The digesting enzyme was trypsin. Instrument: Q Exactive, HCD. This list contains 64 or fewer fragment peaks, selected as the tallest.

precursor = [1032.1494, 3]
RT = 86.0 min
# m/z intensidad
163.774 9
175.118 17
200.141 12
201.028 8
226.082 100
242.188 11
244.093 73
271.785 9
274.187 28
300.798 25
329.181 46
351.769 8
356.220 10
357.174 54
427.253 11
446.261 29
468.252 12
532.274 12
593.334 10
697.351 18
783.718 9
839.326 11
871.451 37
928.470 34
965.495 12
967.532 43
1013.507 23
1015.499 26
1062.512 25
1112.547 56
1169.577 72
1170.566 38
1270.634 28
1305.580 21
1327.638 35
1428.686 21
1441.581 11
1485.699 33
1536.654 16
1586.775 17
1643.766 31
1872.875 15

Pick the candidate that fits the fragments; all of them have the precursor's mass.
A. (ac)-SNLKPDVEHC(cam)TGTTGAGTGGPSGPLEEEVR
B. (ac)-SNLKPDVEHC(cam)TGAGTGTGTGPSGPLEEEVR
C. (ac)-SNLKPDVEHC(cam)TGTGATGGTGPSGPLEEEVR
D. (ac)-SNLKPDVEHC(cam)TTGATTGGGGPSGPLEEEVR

Option: B; peptide: (ac)-SNLKPDVEHC(cam)TGAGTGTGTGPSGPLEEEVR. Match counts for b and y ions: 15 for A, 20 for B, 17 for C and 14 for D.

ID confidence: 0.99
Assignments:
175.118: y1
226.082: b2-H2O
244.093: b2
274.187: y2
329.181: a3
357.174: b3
468.252: b4-NH3
532.274: y4
697.351: b6
871.451: y7
928.470: y8
1015.499: y9
1062.512: b9
1112.547: y10
1169.577: y11
1270.634: y12
1305.580: y26++
1327.638: y13
1428.686: y14
1485.699: y15
1586.775: y16
1643.766: y17
1872.875: y20